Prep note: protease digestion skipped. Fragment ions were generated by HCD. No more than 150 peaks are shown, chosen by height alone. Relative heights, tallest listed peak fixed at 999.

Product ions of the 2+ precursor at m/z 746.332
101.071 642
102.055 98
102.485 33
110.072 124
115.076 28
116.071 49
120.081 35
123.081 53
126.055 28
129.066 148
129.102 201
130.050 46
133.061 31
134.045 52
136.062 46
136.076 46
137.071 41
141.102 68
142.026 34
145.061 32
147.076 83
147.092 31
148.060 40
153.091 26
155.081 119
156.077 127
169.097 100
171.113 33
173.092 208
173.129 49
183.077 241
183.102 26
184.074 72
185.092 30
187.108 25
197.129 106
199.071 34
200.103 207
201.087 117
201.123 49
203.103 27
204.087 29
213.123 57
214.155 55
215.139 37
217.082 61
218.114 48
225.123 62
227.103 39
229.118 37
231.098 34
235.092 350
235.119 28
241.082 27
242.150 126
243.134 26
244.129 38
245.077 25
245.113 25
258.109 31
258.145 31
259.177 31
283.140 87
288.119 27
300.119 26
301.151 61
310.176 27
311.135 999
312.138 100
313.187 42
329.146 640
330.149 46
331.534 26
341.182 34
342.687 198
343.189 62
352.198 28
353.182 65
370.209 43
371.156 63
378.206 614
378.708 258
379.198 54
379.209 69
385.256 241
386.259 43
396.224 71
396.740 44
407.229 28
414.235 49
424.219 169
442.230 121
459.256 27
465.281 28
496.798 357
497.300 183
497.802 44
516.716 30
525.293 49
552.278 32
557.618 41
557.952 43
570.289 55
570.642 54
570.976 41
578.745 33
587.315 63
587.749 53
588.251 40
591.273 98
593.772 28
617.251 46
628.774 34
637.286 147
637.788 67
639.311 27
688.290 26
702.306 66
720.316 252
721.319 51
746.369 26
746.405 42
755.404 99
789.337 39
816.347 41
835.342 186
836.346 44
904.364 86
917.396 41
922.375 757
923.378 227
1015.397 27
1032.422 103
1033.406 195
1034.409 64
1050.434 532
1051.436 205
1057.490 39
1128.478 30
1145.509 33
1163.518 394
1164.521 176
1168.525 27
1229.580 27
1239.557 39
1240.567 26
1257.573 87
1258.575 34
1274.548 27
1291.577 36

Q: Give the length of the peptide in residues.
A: The peptide is 13 residues long.

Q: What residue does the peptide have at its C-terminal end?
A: D (aspartate).

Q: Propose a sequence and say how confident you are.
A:
  EAQLQSDEREATD - 99%

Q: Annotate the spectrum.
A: y1 134.045; y2 235.092; y5 591.273; y6 720.316; y7 835.342; y8 922.375; y9 1050.434; y10 1163.518; y11 1291.577; b2 201.087; b3 329.146; b4 442.230; b5 570.289; b9 1057.490; b10^2 593.772; b11 1257.573; y2-18 217.082; y3-18 288.119; y6-18 702.306; y8-18 904.364; y9-18 1032.422; y9-17 1033.406; y9-18^2 516.716; y10-18 1145.509; y11-17 1274.548; y11-18^2 637.286; b2-18 183.077; b3-18 311.135; b4-18 424.219; b5-18 552.278; b6-18 639.311; b10-18 1168.525; b11-18 1239.557; a1 102.055; a2 173.092; a3 301.151; a4 414.235; a11 1229.580; int AQ 200.103; int QL-28 214.155; int QL 242.150; int DE 245.077; int AQL 313.187; int QLQ 370.209; Imm-Q 101.071; b3-18 13C 312.138; b3 13C 330.149; y11-18^2 13C 637.788; y6 13C 721.319; y7 13C 836.346; y8 13C 923.378; y9-17 13C 1034.409; y9 13C 1051.436; y10 13C 1164.521; b11-18 13C 1240.567; b11 13C 1258.575